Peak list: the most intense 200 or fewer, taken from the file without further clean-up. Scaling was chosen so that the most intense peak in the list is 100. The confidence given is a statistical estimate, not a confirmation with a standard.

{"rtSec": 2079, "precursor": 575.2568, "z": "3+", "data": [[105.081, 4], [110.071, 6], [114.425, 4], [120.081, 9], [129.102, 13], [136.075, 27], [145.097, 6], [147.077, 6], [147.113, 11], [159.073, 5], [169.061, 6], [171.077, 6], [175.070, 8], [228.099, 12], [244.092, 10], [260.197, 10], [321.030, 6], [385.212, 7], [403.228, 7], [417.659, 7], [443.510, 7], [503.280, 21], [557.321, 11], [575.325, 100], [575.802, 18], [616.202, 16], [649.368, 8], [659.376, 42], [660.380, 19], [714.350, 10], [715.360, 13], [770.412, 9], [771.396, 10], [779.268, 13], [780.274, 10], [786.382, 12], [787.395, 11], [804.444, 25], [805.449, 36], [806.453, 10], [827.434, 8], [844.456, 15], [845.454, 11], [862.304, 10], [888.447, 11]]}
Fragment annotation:
m/z 110.071: imm. H
m/z 129.102: y1-18
m/z 136.075: imm. Y
m/z 147.113: y1
m/z 244.092: DQ internal
m/z 260.197: y2
m/z 385.212: y7-18^2+
m/z 503.280: y4
m/z 616.202: b5
m/z 659.376: y6
m/z 660.380: y6 M+1
m/z 770.412: y7-17
m/z 779.268: b6
m/z 780.274: b6 M+1
m/z 827.434: y8-17
m/z 844.456: y8
m/z 845.454: y8 M+1
m/z 862.304: b7-18
Sequence: DM[+15.9949]HTDYTGQGVDQLK - high, 99%
Modified residues: oxidation on M2; Molecular formula: C71H110N20O28S; Intensity explained: 41%; Bond coverage: 7 of 14

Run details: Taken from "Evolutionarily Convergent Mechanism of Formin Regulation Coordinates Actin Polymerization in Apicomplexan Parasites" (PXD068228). Sample organism: Toxoplasma gondii ME49. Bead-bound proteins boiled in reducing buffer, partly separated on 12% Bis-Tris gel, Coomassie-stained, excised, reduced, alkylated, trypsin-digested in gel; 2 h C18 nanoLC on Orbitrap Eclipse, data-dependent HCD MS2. Sample conditions: strain: ME49; extract: in-gel tryptic digest. The peptides result from digestion with trypsin. Mass spectrometer used: Orbitrap Eclipse.